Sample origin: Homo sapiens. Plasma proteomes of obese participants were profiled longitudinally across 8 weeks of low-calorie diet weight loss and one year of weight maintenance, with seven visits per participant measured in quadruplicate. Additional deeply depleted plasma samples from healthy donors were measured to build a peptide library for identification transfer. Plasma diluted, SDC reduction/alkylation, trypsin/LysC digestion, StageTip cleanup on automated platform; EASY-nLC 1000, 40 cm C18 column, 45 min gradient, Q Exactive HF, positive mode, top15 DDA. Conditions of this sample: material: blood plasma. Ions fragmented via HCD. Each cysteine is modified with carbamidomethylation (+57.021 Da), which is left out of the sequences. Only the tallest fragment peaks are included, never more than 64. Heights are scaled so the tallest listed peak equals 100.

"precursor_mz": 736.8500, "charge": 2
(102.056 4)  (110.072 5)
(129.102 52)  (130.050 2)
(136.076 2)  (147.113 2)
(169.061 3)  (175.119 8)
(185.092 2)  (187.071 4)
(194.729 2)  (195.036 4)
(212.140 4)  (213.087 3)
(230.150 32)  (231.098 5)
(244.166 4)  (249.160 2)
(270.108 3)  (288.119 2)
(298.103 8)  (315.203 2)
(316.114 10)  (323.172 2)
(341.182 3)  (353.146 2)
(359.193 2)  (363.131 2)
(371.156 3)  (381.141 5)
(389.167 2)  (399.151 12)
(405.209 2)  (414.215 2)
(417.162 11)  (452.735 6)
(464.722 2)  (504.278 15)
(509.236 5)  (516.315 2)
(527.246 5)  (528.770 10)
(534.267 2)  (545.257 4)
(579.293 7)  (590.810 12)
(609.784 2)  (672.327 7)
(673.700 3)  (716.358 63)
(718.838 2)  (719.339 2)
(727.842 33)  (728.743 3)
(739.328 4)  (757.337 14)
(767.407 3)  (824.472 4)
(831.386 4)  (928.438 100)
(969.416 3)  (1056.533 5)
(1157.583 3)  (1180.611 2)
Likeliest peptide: EGETKPDPDVTER
Match probability: 99%
Other candidates: none found
PTMs: none
Elemental formula: C60H97N17O26
Error: +4.3 ppm
Cleavages seen: 10 of 12
From protein: Hemopexin (HPX, P02790)
Location: 37-49
Organism: Homo sapiens
Observed mass: 1471.685 Da
Order not fixed by the main ion series: P8-D9, T11-E12
Peak labels:
- 102.056: a(1)
- 169.061: b(2)-H2O
- 175.119: y(1)
- 185.092: internal PD-CO
- 187.071: b(2)
- 212.140: internal TK-H2O
- 213.087: internal PD
- 230.150: internal TK
- 231.098: internal ET
- 288.119: a(3)
- 298.103: b(3)-H2O
- 316.114: b(3)
- 341.182: internal KPD
- 359.193: internal ETK
- 389.167: a(4)
- 399.151: b(4)-H2O
- 405.209: y(3)
- 417.162: b(4)
- 464.722: y(8)^2+
- 504.278: y(4)
- 527.246: b(5)-H2O
- 528.770: y(9)^2+
- 545.257: b(5)
- 579.293: y(10)^2+
- 672.327: y(12)^2+
- 716.358: y(6)
- 727.842: precursor-H2O^2+
- 739.328: b(7)-H2O
- 757.337: b(7)
- 831.386: y(7)
- 928.438: y(8)
- 969.416: b(9)
- 1056.533: y(9)
- 1157.583: y(10)